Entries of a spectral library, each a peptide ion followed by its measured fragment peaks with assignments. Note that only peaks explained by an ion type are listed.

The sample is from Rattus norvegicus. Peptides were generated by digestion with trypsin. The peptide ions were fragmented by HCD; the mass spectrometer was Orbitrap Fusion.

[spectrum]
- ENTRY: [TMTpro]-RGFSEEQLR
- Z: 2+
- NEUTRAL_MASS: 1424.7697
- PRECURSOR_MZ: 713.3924
m/z	Intensity [%]	Annotation
157.109	7	y1-H2O
158.092	25	y1-NH3
175.119	100	y1
271.177	13	y2-NH3
288.203	12	y2
305.214	8	whole tag
398.251	8	y3-H2O
399.235	7	y3-NH3
416.262	51	y3
441.244	10	b5++
461.316	19	b1
505.765	20	b6++
527.293	8	y4-H2O
545.304	42	y4
569.794	36	b7++
637.411	6	a3
648.379	11	b3-NH3
704.387	18	precursor-H2O++
704.879	89	precursor-NH3++
735.410	10	b4-NH3
761.379	7	y6
853.486	21	a5
864.454	16	b5-NH3
881.480	20	b5
908.448	6	y7
965.469	41	y8
982.528	18	a6
993.496	10	b6-NH3
1010.523	29	b6
1110.587	12	a7
1121.555	10	b7-NH3
1138.580	20	b7
How sure: 99%

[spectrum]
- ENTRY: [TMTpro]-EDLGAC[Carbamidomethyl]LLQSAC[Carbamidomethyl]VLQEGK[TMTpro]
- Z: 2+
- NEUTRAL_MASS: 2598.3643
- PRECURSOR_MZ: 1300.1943
m/z	Intensity [%]	Annotation
232.111	3	internal C[Carbamidomethyl]V-CO
242.150	5	internal LQ
260.106	4	internal C[Carbamidomethyl]V
289.097	2	internal GAC[Carbamidomethyl]
305.214	23	whole tag
319.107	4	internal SAC[Carbamidomethyl]
331.143	3	internal AC[Carbamidomethyl]V
402.180	3	internal LGAC[Carbamidomethyl]
406.262	11	a1
434.257	36	b1
451.320	26	y1
508.341	72	y2
549.284	100	b2
619.373	8	y3-H2O
634.373	4	a3
637.384	32	y3
662.368	28	b3
719.389	33	b4
747.433	8	y4-H2O
748.414	12	y4-NH3
762.432	10	a5
765.442	16	y4
790.426	30	b5
878.527	22	y5
922.462	14	a6
950.457	38	b6
977.592	6	y6
1035.547	7	a7
1063.541	24	b7
1137.623	6	y7
1148.625	3	a8
1149.629	3	a8 13C
1176.625	17	b8
1208.660	3	y8
1209.662	4	y8 13C
1295.691	4	y9
1296.692	6	y9 13C
1304.686	7	b9
1305.684	10	b9 13C
1373.702	3	b10-H2O
1374.707	3	b10-H2O 13C
1391.711	3	b10
1406.728	3	y10-NH3
How sure: 99%